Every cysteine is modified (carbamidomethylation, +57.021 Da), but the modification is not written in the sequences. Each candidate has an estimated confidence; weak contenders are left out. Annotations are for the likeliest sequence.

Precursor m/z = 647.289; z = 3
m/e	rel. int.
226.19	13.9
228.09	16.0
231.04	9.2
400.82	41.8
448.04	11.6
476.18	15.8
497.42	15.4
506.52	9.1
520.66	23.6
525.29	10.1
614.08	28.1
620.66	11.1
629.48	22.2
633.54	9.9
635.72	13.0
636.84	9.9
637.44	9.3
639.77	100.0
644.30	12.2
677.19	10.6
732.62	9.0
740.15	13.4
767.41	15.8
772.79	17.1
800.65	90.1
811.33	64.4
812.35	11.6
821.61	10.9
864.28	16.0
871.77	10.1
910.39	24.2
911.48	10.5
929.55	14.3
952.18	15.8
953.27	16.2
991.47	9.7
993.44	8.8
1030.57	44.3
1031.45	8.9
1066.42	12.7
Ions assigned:
- 400.82: y7++
- 476.18: y4
- 497.42: b10-H2O++
- 506.52: b10++
- 740.15: b7
- 800.65: y7
- 811.33: b8
- 812.35: b8 M+1
- 910.39: b9
- 929.55: y8
- 993.44: b10-H2O
- 1030.57: y9
- 1031.45: y9 M+1
Top candidate: GHEEN[Deamidated]GDAVTEPQVAEEK
Conf.: moderate
Observed mass: 1938.845 Da

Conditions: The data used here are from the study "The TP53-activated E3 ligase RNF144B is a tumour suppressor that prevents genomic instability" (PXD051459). The analysed material came from Mus musculus. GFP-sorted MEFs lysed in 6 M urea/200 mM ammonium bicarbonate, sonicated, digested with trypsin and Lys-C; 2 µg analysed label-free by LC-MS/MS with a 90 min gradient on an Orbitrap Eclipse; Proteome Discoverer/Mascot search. Sample conditions: material: oncogene-expressing (E1A, HRas G12V) mouse embryonic fibroblasts; genotype: Rnf144b knockdown (shRNA); medium: DMEM with 10% FBS. Protein cleavage by trypsin. Spectra from Orbitrap Eclipse, fragmentation method HCD. Low-resolution MS/MS; allow 0.5 m/z on fragment masses.